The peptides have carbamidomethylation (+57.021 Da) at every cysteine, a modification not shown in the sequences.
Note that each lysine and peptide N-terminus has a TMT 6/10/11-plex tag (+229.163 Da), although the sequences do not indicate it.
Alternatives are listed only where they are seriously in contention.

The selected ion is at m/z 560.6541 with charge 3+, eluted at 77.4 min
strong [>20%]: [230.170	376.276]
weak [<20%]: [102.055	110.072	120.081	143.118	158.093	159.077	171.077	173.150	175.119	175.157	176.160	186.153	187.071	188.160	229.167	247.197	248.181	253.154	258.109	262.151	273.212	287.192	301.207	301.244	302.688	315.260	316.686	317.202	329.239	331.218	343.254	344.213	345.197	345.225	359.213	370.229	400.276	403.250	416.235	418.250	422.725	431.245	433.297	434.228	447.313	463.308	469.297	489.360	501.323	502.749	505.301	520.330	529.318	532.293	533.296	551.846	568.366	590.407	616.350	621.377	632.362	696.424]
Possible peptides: {"GM(+15.99)VVQEGITGSK": "99%"}
Calculated monoisotopic mass: 1678.9330 Da | Share of listed intensity explained: 48% | Bond coverage: 8 of 11 | Precursor neutral mass: 1678.940 Da | Cleavage: one end was not made by the enzyme | Residues the ladder does not order: Q5-I8
Matched peaks: y1 = 376.28, y2 = 463.31, y3 = 520.33, y4 = 621.38, b1 = 287.19, b2 = 434.23, b3 = 533.30, b4 = 632.36, b2-CH4SO = 370.23, b3-CH4SO = 469.30, b4-CH4SO = 568.37, b5-CH4SO = 696.42, a3 = 505.30, imm. E = 102.06, intact tag = 230.17

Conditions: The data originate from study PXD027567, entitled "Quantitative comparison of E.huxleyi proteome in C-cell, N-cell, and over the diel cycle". Source species: Emiliania huxleyi. Digestion enzyme: trypsin. Spectra were acquired by HCD fragmentation; the instrument was Q Exactive HF.